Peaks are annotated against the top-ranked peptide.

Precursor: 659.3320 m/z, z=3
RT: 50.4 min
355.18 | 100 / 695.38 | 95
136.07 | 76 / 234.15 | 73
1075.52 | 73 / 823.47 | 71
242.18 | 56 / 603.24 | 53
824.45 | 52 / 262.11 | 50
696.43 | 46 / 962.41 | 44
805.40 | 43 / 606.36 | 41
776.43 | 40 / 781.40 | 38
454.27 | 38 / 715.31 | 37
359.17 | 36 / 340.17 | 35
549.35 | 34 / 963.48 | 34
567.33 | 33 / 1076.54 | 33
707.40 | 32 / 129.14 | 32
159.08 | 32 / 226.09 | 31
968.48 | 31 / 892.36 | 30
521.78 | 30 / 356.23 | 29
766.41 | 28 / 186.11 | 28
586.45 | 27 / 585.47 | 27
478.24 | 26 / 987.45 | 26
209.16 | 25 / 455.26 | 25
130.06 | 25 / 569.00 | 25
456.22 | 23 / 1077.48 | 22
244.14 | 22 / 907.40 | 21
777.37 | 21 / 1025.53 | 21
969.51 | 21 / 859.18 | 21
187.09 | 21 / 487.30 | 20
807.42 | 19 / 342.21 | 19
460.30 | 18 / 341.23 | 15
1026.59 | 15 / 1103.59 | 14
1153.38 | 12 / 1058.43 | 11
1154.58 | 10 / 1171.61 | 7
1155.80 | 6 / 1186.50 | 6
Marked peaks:
- y3+ +HAQ, 355.18
- y4+ +V, 454.27
- y5+ +L, 567.33
- y7+ +GA, 695.38
- y8+ +A, 766.41
- y9+ +G, 823.47
- y12+ +YGQ, 1171.61
- y12++, 586.45
- b2+ +NF, 262.11
- b8+, 805.40
- b9+ +Y, 968.48
- b10+ +G, 1025.53
- y1-H2O+, 129.14
- y5-H2O+, 549.35
- b2-H2O+, 244.14
- a2+, 234.15
- Imm-Y, 136.07
- y3+ isotope, 356.23
- y7+ isotope, 696.43
- b9+ isotope, 969.51
- b10+ isotope, 1026.59
Interpretation: NFGPKGFGYGQGAGALVHAQ
Confidence: almost certain
Mods: none
Molecular formula: C90H130N26O25
Precursor error: +2.1 ppm
Cleavages seen: 10 of 19
Taxon: Homo sapiens
Measured neutral mass: 1974.974 Da
Order not fixed by the main ion series: N1-F2, G3-G8, G14-A15, H18-Q20

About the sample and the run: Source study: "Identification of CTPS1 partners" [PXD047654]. The material is from Homo sapiens. Conditions of this sample: strain: HEK293T; material: cells; extract: GFP-Trap immunoprecipitate, on-bead tryptic digest. The proteins were cleaved with trypsin. Data were collected with HCD fragmentation on Orbitrap Fusion. Fragments were measured at unit resolution, so match them within 0.5 m/z.